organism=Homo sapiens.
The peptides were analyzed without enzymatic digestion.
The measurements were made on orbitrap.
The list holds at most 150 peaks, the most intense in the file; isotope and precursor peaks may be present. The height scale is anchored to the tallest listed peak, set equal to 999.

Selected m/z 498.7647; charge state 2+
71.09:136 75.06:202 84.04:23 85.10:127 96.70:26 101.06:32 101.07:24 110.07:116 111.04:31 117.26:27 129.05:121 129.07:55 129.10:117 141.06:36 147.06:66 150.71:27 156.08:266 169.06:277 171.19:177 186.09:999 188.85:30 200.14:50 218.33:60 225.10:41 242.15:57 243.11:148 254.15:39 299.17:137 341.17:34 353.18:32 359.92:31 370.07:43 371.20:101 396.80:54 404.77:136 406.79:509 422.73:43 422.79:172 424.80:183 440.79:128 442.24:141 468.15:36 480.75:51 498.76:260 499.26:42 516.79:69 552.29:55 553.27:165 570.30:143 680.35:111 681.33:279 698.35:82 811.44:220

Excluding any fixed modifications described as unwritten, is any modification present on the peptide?
None.

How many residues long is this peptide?
9 residues in total.

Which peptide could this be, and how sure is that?
* GQIQQAKSH (very strong)

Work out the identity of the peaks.
84.04 = imm. Q-NH3; 101.07 = imm. Q; 110.07 = imm. H; 156.08 = y1; 169.06 = b2-NH3; 186.09 = b2; 200.14 = internal-AK; 225.10 = y2-H2O; 242.15 = internal-QI; 243.11 = y2; 299.17 = b3; 341.17 = y6-NH3(2+); 371.20 = y3; 442.24 = y4; 498.76 = prec(2+); 552.29 = y5-H2O; 553.27 = y5-NH3; 570.30 = y5; 680.35 = y6-H2O; 681.33 = y6-NH3; 698.35 = y6; 811.44 = y7

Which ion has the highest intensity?
Peak m/z 186.09 -> b2: the first 2 residues (GQ), charge 1+.

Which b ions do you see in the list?
b2 and b3.